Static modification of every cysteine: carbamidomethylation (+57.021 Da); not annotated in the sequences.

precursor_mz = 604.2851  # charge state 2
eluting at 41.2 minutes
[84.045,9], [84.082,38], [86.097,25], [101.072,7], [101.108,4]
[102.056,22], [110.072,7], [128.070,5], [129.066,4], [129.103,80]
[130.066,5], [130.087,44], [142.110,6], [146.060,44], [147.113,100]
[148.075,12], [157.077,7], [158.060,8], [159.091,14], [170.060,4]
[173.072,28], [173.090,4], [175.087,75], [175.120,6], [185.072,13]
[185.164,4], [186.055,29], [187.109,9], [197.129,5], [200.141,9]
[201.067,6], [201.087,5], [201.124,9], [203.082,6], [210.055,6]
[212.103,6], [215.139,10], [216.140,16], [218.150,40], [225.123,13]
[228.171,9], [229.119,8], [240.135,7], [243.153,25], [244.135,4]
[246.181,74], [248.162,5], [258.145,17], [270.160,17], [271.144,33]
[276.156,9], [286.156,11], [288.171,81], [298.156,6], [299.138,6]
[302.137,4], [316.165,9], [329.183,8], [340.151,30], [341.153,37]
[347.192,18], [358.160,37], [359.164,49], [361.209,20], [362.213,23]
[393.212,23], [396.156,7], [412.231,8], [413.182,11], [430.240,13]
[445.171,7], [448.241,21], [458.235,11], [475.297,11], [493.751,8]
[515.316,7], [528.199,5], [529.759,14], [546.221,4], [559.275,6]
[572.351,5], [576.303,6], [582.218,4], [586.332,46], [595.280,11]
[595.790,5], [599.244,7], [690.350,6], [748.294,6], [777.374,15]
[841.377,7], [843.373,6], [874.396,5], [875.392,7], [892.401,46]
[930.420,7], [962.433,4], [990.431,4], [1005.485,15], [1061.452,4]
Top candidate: W(ox)LDSNQTAEK
ID confidence: 0.90
PTMs: oxidation on W1 | Precursor error: +3.3 ppm | Share of listed intensity explained: 44% | Bonds covered: 9 of 9 | Residues the ladder does not order: none
Annotation: imm. E-H2O (84.045) | imm. K-NH3 (84.082) | imm. L/I (86.097) | imm. Q (101.072) | imm. K (101.108) | imm. E (102.056) | y1-H2O+ (129.103) | y1-NH3+ (130.087) | y1+ (147.113) | imm. W (159.091) | a1+ (175.087) | y2-H2O+ (258.145) | y2+ (276.156) | a2+ (288.171) | b2-H2O+ (298.156) | int TAE (302.137) | b2+ (316.165) | y3-H2O+ (329.183) | y3+ (347.192) | b3-H2O+ (413.182) | int DSNQ (445.171) | y4+ (448.241) | y5-NH3+ (559.275) | y5+ (576.303) | precursor-H2O++ (595.280) | y6+ (690.350) | y7+ (777.374) | b7-H2O+ (843.373) | y8-H2O+ (874.396) | y8+ (892.401) | y9+ (1005.485) | b9+ (1061.452)

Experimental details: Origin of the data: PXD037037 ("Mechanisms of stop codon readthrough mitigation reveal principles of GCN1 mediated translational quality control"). The study covers Caenorhabditis elegans and Homo sapiens. The proteins had been digested by trypsin. Instrument used: Q Exactive HF. Fragmentation used: HCD.